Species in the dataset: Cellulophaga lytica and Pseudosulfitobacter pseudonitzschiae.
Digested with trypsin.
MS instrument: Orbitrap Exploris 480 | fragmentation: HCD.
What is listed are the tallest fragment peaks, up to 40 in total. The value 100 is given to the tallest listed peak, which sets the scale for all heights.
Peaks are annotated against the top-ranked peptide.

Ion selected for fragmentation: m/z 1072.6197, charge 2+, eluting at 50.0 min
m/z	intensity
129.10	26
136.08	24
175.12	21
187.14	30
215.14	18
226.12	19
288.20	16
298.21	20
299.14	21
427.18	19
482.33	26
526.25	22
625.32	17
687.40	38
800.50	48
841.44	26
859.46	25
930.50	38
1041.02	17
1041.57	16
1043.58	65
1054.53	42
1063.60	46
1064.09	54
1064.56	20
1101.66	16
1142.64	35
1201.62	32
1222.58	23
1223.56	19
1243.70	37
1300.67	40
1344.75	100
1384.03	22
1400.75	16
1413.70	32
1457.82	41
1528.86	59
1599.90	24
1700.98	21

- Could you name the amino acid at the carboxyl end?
  Arginine [R].

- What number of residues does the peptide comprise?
  The peptide has 21 residues.

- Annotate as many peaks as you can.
  175.12 → y1 +R
288.20 → y2 +L
859.46 → y8
930.50 → y9 +A
1043.58 → y10 +L
1142.64 → y11 +V
1243.70 → y12 +T
1344.75 → y13 +T
1457.82 → y14 +I
1528.86 → y15 +A
1599.90 → y16 +A
1700.98 → y17 +T
687.40 → b7
800.50 → b8 +I
1101.66 → b11 +TTV
841.44 → y8-H2O
1063.60 → precursor-H2O++
1064.09 → precursor-NH3++
187.14 → internal-TL-CO
215.14 → internal-TL

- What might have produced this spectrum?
  KTTLTAAITTVLANAGLSELR
Reliability: 99%